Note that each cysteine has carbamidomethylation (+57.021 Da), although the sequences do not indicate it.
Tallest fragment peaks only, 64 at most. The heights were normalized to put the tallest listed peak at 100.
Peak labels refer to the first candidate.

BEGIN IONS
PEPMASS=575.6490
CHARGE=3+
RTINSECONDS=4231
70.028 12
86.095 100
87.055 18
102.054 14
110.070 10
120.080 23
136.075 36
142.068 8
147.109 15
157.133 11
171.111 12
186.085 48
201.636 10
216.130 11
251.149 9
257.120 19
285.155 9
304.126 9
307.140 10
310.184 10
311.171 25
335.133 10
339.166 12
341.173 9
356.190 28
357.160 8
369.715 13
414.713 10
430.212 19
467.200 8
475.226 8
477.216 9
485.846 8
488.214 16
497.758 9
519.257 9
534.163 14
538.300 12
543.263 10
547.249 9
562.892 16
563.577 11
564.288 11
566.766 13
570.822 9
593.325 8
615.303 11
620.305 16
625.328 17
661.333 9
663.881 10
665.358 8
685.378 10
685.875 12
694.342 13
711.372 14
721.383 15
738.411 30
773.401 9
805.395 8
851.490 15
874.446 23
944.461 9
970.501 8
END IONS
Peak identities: 538.300: y4, 625.328: y5, 738.411: y6, 369.715: y6++, 851.490: y7, 593.325: y10++, 685.378: y12++, 186.085: b2, 257.120: b3, 356.190: b4, 711.372: b8, 874.446: b9, 721.383: y6-NH3, 339.166: b4-NH3, 694.342: b8-NH3, 970.501: b10-NH3, 171.111: internal AV, 285.155: internal NAV, 335.133: internal GNY, 86.095: imm L/I, 87.055: imm N, 136.075: imm Y, 685.875: y12++ isotope
Shortlist:
1. ANAVALGNYLISK[Carbamyl]GYK (prob. 0.45)
2. ANAVALGNYLISKGYK[Carbamyl] (prob. 0.40)
Protein match: Serine hydroxymethyltransferase (L484_026837, W9RUJ2); Position in protein: 320-335

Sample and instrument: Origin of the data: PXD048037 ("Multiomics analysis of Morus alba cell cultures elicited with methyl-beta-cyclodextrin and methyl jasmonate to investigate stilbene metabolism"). The material is from Morus alba. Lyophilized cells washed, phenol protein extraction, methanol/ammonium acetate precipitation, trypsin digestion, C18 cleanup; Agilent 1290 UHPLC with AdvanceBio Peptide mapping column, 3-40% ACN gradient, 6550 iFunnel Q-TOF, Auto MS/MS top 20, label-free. Experimental condition: material: suspension culture cells; extract: total protein, phenol extraction, tryptic digest. The digestion used trypsin. The peptide ions were fragmented by CID; the mass spectrometer was 6550 iFunnel Q-TOF LC/MS.